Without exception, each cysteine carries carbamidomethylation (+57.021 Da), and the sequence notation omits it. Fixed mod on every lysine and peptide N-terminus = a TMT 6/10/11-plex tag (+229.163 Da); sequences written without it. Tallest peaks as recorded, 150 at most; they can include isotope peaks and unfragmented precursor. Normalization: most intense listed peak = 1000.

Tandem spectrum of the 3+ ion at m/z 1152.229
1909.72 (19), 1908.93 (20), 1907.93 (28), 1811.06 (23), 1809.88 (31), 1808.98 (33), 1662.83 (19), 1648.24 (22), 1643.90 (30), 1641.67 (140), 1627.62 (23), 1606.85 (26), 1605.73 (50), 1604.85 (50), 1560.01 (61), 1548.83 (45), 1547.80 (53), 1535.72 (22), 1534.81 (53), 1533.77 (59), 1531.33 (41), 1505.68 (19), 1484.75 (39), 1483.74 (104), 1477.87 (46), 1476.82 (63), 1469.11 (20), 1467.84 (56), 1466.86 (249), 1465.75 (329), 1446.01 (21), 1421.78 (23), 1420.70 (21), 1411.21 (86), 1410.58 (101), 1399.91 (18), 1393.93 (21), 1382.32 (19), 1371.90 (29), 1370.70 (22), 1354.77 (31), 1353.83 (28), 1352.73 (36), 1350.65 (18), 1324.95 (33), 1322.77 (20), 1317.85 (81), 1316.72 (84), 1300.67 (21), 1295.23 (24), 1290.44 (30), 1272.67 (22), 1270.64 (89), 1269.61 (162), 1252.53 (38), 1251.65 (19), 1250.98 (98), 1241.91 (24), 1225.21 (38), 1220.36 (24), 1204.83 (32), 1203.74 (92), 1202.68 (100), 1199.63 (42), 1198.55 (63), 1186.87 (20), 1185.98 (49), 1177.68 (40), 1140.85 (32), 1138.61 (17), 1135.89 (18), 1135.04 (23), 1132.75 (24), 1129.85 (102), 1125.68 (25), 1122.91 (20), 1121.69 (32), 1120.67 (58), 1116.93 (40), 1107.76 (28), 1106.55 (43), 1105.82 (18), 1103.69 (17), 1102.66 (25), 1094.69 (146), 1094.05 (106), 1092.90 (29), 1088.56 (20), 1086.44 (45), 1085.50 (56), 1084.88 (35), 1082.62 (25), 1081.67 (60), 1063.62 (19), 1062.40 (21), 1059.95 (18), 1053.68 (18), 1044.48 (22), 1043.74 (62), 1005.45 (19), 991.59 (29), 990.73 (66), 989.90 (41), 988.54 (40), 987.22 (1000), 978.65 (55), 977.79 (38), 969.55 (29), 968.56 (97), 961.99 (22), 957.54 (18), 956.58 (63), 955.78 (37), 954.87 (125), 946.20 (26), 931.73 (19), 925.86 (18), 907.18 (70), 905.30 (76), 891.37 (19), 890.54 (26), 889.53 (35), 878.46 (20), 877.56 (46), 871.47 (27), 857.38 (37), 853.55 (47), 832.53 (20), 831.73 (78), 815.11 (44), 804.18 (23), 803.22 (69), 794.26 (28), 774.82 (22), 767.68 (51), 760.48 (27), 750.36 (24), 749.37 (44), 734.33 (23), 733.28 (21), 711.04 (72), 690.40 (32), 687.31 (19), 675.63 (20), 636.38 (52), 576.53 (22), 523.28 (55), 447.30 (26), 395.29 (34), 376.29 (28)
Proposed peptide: MVNSVEGCAGDALAGFVACNPDLQLLQGYR
Reliability: 0.90
Other possibilities: n/a
Modified residues: only the fixed ones; Intensity explained: 21%; Protein: Triokinase/FMN cyclase (Tkfc, Q4KLZ6); Protein positions: 6-35; Precursor neutral mass: 3453.665 Da
Peak annotations:
y3 395.29
y4 523.28
y5 636.38
y6 749.37
y6 13C 750.36
b5 760.48
b6-H2O 871.47
y7 877.56
y7 13C 878.46
b6 889.53
b6 13C 890.54
b17(2+) 954.87
y8 990.73
y8 13C 991.59
b8 1106.55
b9 1177.68
y10 1202.68
y10 13C 1203.74
y11 1316.72
y11 13C 1317.85
b25(2+) 1410.58
b12 1420.70
b12 13C 1421.78
y12 1476.82
y12 13C 1477.87
b13 1533.77
b13 13C 1534.81
b14 1604.85
b14 13C 1605.73
b16 1808.98
b16 13C 1809.88
b17 1907.93
b17 13C 1908.93

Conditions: Taxon: Rattus norvegicus. Conditions of this sample: strain: Han Wistar (RjHan:WI); time: 12 weeks on diet; diet: CDAA and CSAA animals mixed in one TMT plex. Protein digestion was performed with trypsin. Instrument = Orbitrap Fusion Lumos; fragmentation = CID. MS2 resolution: low (0.5 m/z tolerance).